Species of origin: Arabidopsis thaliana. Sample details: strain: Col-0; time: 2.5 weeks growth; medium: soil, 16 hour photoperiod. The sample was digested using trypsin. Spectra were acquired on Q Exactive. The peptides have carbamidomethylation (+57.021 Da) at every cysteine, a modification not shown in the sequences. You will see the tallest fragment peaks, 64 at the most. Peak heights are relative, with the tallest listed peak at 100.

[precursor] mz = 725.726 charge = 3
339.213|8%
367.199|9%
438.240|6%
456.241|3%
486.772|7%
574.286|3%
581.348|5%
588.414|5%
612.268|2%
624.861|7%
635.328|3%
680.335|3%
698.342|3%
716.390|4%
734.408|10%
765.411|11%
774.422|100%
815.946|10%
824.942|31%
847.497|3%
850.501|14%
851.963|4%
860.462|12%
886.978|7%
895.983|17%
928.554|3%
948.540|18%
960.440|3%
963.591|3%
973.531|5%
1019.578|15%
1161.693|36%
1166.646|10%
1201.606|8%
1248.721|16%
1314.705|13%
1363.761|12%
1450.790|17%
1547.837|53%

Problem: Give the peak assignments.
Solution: 588.414 [y5] | 850.501 [y7] | 963.591 [y8] | 1161.693 [y10] | 581.348 [y10^2] | 1248.721 [y11] | 624.861 [y11^2] | 1363.761 [y12] | 1450.790 [y13] | 1547.837 [y14] | 774.422 [y14^2] | 824.942 [y15^2] | 860.462 [y16^2] | 895.983 [y17^2] | 456.241 [b5] | 765.411 [y14-H2O^2] | 815.946 [y15-H2O^2] | 851.963 [y16-NH3^2] | 886.978 [y17-H2O^2] | 367.199 [b4-H2O] | 438.240 [b5-H2O] | 574.286 [int PTIFD]

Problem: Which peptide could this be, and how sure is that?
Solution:
1) EAALAATPSDSPTIFDKIISK | 99%

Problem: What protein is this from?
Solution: Adenylylsulfatase HINT1 (HINT1, Q8GUN2), residues 24 to 44; number of other genes with the same peptide: 1.

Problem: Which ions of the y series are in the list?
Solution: y5, y7, y8, y10, y11, y12, y13, y14, y15, y16 and y17.

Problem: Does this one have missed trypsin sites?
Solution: The chain stayed uncut after K17, which makes 1.